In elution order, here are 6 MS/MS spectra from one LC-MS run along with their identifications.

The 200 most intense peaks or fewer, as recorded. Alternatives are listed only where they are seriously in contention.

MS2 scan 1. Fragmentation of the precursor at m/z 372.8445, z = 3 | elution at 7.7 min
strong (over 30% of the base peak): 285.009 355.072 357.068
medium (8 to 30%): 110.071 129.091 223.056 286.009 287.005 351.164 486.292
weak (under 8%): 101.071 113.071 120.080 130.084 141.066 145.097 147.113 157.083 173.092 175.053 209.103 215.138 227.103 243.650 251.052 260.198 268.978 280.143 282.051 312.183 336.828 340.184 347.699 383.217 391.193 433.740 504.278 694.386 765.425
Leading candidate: TC(mmts)TAAHPELK (99%)
Chemical formula: C46H77N13O15S2
Peaks accounted for: 147.113: y1+ | 260.198: y2+ | 486.292: y4+ | 243.650: y4++ | 312.183: y5++ | 694.386: y6+ | 347.699: y6++ | 765.425: y7+ | 383.217: y7++ | 433.740: y8++ | 251.052: b2+ | 130.084: y1-NH3+ | 223.056: a2+ | 340.184: internal-PEL | 110.071: imm. H

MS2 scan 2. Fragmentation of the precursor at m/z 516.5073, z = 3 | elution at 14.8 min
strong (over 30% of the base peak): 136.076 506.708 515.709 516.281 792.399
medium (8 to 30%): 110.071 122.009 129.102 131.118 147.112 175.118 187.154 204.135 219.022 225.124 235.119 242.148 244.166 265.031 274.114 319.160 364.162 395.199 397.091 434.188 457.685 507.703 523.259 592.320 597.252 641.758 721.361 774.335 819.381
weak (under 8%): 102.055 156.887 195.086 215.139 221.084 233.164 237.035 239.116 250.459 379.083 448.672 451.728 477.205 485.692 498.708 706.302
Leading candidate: C(mmts)DPHEATC(mmts)YDDGK selected as M+2 (90%)
Chemical formula: C60H88N16O24S4; Protein's organism: Homo sapiens
Peaks accounted for: 147.112: y1+ | 204.135: y2+ | 319.160: y3+ | 434.188: y4+ | 597.252: y5+ | 265.031: b2+ | 129.102: y1-H2O+ | 122.009: a1+ | 237.035: a2+ | 364.162: internal-PHE | 102.055: imm. E | 110.071: imm. H | 136.076: imm. Y

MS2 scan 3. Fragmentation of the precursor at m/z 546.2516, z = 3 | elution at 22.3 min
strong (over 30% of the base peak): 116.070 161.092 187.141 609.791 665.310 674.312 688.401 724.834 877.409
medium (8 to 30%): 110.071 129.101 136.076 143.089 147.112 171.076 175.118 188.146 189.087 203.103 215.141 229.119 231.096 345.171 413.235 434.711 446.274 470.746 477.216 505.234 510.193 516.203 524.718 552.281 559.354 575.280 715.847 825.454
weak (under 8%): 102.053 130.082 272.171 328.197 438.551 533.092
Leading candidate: STTEDYDHEITGLR (99%)
Chemical formula: C68H105N19O28; Protein's organism: Homo sapiens
Peaks accounted for: 175.118: y1+ | 446.274: y4+ | 559.354: y5+ | 688.401: y6+ | 825.454: y7+ | 413.235: y7++ | 470.746: y8++ | 552.281: y9++ | 609.791: y10++ | 674.312: y11++ | 724.834: y12++ | 189.087: b2+ | 328.197: y3-NH3+ | 665.310: y11-H2O++ | 171.076: b2-H2O+ | 516.203: b5-H2O+ | 161.092: a2+ | 203.103: internal-TT | 215.141: internal-IT | 231.096: internal-TE | 110.071: imm. H | 136.076: imm. Y

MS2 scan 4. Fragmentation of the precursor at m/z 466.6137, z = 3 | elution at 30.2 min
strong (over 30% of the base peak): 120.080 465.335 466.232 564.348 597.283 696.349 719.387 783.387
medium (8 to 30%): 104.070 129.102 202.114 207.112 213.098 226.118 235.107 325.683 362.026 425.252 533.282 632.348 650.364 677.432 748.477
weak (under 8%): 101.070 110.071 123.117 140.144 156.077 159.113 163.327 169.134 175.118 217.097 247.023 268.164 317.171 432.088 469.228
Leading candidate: KPAPVALAPQVLGH (90%)
Chemical formula: C65H108N18O16; Protein's organism: Homo sapiens
Peaks accounted for: 156.077: y1+ | 213.098: y2+ | 425.252: y4+ | 650.364: y6+ | 325.683: y6++ | 564.348: b6+ | 677.432: b7+ | 748.477: b8+ | 317.171: y6-NH3++ | 268.164: internal-APV | 101.070: imm. Q | 110.071: imm. H

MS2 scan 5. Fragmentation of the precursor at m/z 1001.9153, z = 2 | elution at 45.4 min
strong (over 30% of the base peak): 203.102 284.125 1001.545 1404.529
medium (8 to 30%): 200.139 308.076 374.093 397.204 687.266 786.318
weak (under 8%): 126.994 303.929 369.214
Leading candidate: SHC(mmts)IAEVENDEMPADLPS (90%)
Chemical formula: C81H127N21O32S3; Protein's organism: Homo sapiens
Peaks accounted for: 203.102: y2+ | 374.093: b3+ | 687.266: b6+ | 786.318: b7+ | 1404.529: b12+ | 284.125: internal-PAD

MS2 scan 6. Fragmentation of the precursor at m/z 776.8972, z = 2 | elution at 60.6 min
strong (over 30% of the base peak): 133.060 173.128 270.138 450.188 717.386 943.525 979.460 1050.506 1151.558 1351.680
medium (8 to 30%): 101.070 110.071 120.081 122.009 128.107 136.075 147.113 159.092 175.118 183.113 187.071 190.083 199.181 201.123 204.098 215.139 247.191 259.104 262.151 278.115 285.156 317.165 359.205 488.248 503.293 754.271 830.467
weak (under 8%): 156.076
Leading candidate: VTSLTAC(mmts)LVDQSLR selected as M+1 (99%)
Chemical formula: C64H114N18O22S2; Protein's organism: Homo sapiens
Peaks accounted for: 175.118: y1+ | 503.293: y4+ | 717.386: y6+ | 830.467: y7+ | 979.460: y8+ | 1050.506: y9+ | 1151.558: y10+ | 1351.680: y12+ | 201.123: b2+ | 183.113: b2-H2O+ | 173.128: a2+ | 215.139: internal-LT | 101.070: imm. Q

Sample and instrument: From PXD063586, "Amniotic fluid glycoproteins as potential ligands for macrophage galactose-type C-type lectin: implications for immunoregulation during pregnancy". Sample species: Homo sapiens. Sample details: material: amniotic fluid. The proteins had been digested by trypsin. What were the spectra measured on? Orbitrap Exploris 480.